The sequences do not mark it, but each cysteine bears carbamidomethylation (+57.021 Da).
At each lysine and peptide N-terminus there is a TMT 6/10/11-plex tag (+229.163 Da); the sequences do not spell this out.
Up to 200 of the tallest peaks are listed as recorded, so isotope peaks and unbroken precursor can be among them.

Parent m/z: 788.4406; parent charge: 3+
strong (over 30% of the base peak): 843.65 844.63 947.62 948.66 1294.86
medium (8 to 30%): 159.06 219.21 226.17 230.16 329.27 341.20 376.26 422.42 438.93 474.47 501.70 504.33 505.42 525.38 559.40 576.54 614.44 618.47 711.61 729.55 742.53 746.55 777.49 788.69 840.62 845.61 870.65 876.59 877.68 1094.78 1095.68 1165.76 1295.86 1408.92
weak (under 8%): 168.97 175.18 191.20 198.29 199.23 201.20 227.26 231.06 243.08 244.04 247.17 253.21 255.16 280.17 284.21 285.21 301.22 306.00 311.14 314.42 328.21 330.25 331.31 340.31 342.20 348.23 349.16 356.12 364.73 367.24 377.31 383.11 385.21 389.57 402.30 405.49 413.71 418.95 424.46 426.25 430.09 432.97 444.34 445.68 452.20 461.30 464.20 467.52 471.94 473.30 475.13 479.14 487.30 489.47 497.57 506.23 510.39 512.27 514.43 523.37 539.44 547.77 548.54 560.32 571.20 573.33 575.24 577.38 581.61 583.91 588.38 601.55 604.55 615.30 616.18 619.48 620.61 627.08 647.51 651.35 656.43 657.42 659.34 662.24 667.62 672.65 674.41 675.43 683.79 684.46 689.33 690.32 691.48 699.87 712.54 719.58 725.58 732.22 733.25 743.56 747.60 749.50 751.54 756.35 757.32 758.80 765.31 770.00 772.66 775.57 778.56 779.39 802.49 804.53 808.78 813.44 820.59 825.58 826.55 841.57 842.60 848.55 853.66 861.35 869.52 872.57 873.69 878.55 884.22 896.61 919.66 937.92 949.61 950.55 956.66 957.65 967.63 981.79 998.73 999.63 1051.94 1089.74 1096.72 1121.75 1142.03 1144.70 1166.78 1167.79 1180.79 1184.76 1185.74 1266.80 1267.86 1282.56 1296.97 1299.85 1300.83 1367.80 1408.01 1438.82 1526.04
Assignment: TIDW(+31.99)VAFAEIIPQNQK - 0.90
Elemental formula: C103[13C]8H173N23[15N]2O31
Monoisotopic mass: 2362.2938 Da
Bonds covered: 15 of 15
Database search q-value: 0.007
From protein: ATP synthase peripheral stalk subunit d, mitochondrial (ATP5PD, O75947)
Position in protein: 10-25
Neutral mass: 2362.300 Da
Fragment assignments:
376.26: y1
504.33: y2
618.47: y3
746.55: y4
843.65: y5
422.42: y5^2
956.66: y6
331.31: b1
444.34: b2
559.40: b3
777.49: b4
876.59: b5
438.93: b5^2
947.62: b6
474.47: b6^2
1094.78: b7
1165.76: b8
1294.86: b9
729.55: y4-NH3
377.31: y1 iso1
560.32: b3 iso1
619.48: y3 iso1
747.60: y4 iso1
778.56: b4 iso1
844.63: y5 iso1
877.68: b5 iso1
948.66: b6 iso1
957.65: y6 iso1
1166.78: b8 iso1
1295.86: b9 iso1

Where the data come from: The specimen is from Homo sapiens. Digest: trypsin. Which instrument and fragmentation? Orbitrap Fusion and HCD. Low-resolution MS/MS; allow 0.5 m/z on fragment masses.